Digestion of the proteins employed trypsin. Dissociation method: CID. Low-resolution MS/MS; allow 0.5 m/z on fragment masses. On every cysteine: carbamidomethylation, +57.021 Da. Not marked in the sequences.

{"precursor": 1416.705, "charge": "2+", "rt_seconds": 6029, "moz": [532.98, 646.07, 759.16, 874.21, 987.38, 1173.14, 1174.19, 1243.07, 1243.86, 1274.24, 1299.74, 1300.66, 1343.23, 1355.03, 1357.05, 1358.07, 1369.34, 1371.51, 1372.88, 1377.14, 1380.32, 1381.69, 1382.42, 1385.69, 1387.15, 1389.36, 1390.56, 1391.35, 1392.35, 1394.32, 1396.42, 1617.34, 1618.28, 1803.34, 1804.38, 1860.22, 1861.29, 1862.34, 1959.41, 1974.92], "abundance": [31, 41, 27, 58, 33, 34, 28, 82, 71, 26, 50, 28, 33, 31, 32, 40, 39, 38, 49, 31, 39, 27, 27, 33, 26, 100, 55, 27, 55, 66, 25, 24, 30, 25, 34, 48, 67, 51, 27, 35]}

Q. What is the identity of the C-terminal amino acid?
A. Arginine [R].

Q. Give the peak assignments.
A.
y4 532.98
y5 646.07
y6 759.16
y7 874.21
y8 987.38
y9 1173.14
y9+i 1174.19
y22²⁺ 1243.07
y10 1274.24
y23²⁺ 1299.74
y11 1389.36
y11+i 1390.56
y13 1617.34
y13+i 1618.28

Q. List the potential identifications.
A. AYLPVTDVLGGEEVDTWIDILNEDR
Estimated probability: 0.99

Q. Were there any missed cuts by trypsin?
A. Missed cleavages: none.

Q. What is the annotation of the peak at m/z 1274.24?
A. The ion y10 accounts for m/z 1274.24: the last 10 residues (TWIDILNEDR), charge 1+.